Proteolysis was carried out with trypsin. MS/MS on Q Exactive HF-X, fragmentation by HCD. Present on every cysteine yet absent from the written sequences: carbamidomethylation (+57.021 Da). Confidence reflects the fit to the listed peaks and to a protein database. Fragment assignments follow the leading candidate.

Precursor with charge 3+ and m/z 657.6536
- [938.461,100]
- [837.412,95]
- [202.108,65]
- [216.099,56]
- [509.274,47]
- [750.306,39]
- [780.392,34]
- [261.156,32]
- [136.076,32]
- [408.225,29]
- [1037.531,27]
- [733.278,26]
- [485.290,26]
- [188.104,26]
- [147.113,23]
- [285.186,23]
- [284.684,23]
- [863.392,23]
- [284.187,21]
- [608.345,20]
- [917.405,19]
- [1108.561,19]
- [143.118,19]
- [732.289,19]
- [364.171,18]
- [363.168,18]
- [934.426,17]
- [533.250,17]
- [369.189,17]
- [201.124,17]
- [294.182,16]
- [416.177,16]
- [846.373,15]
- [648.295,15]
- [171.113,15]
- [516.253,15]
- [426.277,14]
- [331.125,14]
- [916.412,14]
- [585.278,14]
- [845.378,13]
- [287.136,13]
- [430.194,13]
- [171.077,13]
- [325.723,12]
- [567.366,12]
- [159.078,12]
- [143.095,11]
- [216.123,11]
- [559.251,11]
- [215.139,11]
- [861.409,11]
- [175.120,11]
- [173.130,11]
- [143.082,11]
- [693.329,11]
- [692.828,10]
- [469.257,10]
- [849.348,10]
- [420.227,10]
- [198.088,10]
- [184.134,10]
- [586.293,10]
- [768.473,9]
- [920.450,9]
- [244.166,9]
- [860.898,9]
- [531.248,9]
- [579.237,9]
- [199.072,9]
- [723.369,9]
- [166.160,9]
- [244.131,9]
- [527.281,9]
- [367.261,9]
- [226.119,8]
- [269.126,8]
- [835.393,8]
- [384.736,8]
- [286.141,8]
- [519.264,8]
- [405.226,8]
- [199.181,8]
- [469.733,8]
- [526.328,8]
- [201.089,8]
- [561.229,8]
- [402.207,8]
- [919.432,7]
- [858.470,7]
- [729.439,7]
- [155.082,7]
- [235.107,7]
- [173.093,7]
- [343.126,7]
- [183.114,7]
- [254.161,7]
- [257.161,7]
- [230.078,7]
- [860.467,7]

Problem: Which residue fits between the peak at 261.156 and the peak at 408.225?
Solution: The gap amounts to 147.069; the matching residue is phenylalanine (F) at residue mass 147.068.

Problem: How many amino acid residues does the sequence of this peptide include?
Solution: 20 residues in total.

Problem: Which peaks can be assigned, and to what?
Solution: y1 (147.113), y2 (261.156), y3 (408.225), y4 (509.274), y5 (608.345), y6 (723.369), y7 (780.392), y8 (837.412), y9 (938.461), y9 2+ (469.733), y10 (1037.531), y10 2+ (519.264), y11 (1108.561), b2 (216.099), b3 (287.136), b4 (416.177), b5 (579.237), b8 (750.306), b9 (863.392), b10 (934.426), y2-NH3 (244.131), y9-H2O (920.450), b2-H2O (198.088), b2-NH3 (199.072), b3-H2O (269.126), b5-H2O (561.229), b8-H2O (732.289), b8-NH3 (733.278), b9-H2O (845.378), b9-NH3 (846.373), b10-H2O (916.412), b10-NH3 (917.405), a2 (188.104), a9 (835.393), int GI-CO (143.118), int TA-H2O (155.082), int TG (159.078), int GI (171.113), int TA (173.093), int VT-CO (173.130), int VT-H2O (183.114), int AE (201.089), int VT (201.124), int GGD (230.078), int TGGD (331.125), int TFN (363.168), Y immonium (136.076)

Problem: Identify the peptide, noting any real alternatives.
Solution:
1) NTAEYGGGIAVTGGDVTFNK (confident)